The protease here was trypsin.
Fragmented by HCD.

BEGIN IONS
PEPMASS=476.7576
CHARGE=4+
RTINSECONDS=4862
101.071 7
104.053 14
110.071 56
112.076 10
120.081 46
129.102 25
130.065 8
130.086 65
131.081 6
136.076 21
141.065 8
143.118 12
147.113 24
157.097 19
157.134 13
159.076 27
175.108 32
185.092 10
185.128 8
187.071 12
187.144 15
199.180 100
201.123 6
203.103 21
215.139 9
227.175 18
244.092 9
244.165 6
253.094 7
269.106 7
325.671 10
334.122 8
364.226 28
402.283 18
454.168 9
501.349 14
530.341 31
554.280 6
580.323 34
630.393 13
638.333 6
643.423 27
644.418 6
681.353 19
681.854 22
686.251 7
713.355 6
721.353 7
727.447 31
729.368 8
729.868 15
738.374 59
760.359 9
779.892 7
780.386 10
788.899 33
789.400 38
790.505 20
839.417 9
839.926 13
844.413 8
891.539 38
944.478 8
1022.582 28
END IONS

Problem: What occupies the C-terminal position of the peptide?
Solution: K, lysine.

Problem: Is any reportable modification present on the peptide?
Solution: The answer is no.

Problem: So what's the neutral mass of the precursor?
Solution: By the relation M = (m/z − 1.00728) × 4, M is 1903.001 Da.

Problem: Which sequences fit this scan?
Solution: LLTTNSDHMTFLQRVK
Probability correct: 99%
Not ruled out: nothing close

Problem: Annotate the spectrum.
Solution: y1 +K (147.113), y3 +RV (402.283), y4 +Q (530.341), y5 +L (643.423), y7 +TF (891.539), y8 +M (1022.582), y9²⁺ +H (580.323), y11²⁺ +SD (681.353), y12²⁺ +N (738.374), y13²⁺ +T (788.899), y14²⁺ +T (839.417), b2 +LL (227.175), y1-H2O (129.102), y1-NH3 (130.086), y12-H2O²⁺ (729.368), y12-NH3²⁺ (729.868), y13-H2O²⁺ (779.892), y13-NH3²⁺ (780.386), a2 (199.180), int TT-CO (175.108), int TT-H2O (185.092), int LT-CO (187.144), int TT (203.103), int LT (215.139), int DH (253.094), int HM (269.106), int NSDH (454.168), Imm-Q (101.071), Imm-M (104.053), Imm-H (110.071), Imm-F (120.081), y11²⁺ isotope (681.854), y13²⁺ isotope (789.400), y14²⁺ isotope (839.926)